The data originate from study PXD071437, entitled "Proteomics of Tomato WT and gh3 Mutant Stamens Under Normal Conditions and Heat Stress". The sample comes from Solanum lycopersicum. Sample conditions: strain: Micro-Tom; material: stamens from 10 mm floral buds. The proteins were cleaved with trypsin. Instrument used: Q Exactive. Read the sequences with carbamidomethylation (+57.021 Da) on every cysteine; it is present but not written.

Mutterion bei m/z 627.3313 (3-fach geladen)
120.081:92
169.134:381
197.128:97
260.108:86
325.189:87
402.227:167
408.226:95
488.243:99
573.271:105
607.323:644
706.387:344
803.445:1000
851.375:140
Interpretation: LAMQEFMILPVGAANFK (very likely, 90%)
Elemental formula: C87H138N20O22S2
Monoisotopic mass: 1878.9736 Da
Share of listed intensity explained: 97%
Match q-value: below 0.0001
Source protein: Enolase (PGH1, P26300)
Precursor neutral mass: 1878.972 Da
Labelled peaks: 120.081: Imm-F | 169.134: int. PV-28 | 197.128: int. PV | 260.108: int. MQ | 325.189: int. PVGA | 402.227: y8^2 | 408.226: y3 | 573.271: b5 | 607.323: y6 | 706.387: y7 | 803.445: y8 | 851.375: b7